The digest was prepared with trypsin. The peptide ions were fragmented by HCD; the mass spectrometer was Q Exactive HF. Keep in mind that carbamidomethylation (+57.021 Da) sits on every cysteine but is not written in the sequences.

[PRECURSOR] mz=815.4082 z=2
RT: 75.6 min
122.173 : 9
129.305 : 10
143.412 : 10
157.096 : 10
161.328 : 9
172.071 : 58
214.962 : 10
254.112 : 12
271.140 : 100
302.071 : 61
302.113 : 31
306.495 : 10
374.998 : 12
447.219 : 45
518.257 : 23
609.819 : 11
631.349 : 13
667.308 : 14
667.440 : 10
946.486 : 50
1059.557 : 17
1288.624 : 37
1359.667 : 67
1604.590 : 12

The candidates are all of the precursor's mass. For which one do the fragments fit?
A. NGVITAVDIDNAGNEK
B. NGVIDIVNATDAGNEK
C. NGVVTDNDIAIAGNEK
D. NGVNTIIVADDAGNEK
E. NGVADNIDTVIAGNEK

The answer is NGVADNIDTVIAGNEK, option E.

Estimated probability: 99%
Interpreted peaks: 157.096 internal GV | 172.071 b2 | 254.112 b3-NH3 | 271.140 b3 | 447.219 y4 | 518.257 y5 | 631.349 y6 | 667.308 b7-NH3 | 946.486 y9 | 1059.557 y10 | 1288.624 y12 | 1359.667 y13